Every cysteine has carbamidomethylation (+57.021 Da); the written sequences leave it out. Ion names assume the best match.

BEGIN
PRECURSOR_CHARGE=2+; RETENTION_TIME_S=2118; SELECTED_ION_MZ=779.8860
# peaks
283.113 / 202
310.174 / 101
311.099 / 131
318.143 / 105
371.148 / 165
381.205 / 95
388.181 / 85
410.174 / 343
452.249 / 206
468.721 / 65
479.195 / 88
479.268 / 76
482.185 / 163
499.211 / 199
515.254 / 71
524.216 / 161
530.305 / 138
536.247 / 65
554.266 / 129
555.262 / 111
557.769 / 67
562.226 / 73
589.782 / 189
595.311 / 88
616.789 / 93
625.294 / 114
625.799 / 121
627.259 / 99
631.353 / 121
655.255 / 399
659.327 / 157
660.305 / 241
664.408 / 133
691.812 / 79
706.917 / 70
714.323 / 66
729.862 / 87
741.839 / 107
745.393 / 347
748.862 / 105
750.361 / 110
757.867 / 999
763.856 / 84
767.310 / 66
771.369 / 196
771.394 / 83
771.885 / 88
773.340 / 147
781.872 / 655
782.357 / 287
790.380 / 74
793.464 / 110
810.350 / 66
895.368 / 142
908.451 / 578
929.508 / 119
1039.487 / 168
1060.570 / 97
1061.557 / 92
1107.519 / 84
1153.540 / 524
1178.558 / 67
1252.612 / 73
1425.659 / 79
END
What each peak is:
310.174	y2 +YK
381.205	y3 +A
452.249	y4 +A
664.408	y6 +LV
929.508	y8 +HQ
1060.570	y9 +M
659.327	y11^2 +EQ
371.148	b3 +(+26.02)-TNE
499.211	b4 +Q
767.310	b6 +MH
895.368	b7 +Q
1107.519	b9 +LV
554.266	b9^2
1178.558	b10 +A
589.782	b10^2
625.294	b11^2 +A
482.185	b4-NH3
616.789	b11-NH3^2
771.369	prec-NH3^2
625.799	b11^2 M+1
Candidates, best first: {"(+26.02)-TNEQMHQLVAAYK": "80%"}

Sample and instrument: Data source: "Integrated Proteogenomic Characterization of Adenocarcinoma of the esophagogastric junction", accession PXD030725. Sample species: Homo sapiens. The sample: material: esophagogastric junction tissue. Digestion of the proteins employed trypsin. Analysis was carried out on autoflex.